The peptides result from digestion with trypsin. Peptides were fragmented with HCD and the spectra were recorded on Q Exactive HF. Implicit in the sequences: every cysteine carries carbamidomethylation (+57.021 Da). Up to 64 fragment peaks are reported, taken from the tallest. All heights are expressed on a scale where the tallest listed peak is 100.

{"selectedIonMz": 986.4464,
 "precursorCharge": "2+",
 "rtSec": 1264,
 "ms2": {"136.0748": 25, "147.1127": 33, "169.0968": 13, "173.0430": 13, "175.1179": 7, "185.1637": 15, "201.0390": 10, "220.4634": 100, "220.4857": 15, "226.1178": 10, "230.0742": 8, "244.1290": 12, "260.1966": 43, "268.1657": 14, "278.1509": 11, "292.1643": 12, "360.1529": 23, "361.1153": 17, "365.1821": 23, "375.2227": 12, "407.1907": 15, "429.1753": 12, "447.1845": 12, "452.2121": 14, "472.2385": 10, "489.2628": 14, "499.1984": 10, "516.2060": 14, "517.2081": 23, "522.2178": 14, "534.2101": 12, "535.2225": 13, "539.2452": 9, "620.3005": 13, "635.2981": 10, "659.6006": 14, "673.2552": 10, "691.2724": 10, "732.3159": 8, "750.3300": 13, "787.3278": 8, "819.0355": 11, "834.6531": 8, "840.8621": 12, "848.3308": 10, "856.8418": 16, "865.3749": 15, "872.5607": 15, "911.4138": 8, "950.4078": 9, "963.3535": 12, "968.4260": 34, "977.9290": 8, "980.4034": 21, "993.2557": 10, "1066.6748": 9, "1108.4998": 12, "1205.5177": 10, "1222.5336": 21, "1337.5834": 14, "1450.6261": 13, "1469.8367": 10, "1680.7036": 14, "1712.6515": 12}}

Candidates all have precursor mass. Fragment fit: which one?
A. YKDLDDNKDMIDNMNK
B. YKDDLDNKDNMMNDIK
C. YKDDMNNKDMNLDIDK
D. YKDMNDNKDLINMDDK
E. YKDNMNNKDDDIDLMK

B, that is, YKDDLDNKDNMMNDIK.

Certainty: 99%
Assigned peaks:
147.1127: y1
260.1966: y2
375.2227: y3
489.2628: y4
620.3005: y5
865.3749: y7
980.4034: y8
1108.4998: y9
1222.5336: y10
1337.5834: y11
1680.7036: y14
840.8621: y14++
292.1643: b2
407.1907: b3
522.2178: b4
635.2981: b5
750.3300: b6
1712.6515: b14
856.8418: b14++
472.2385: y4-NH3
1205.5177: y10-NH3
732.3159: b6-H2O
848.3308: b14-NH3++
977.9290: precursor-NH3++
361.1153: internal DNM
136.0748: imm(Y)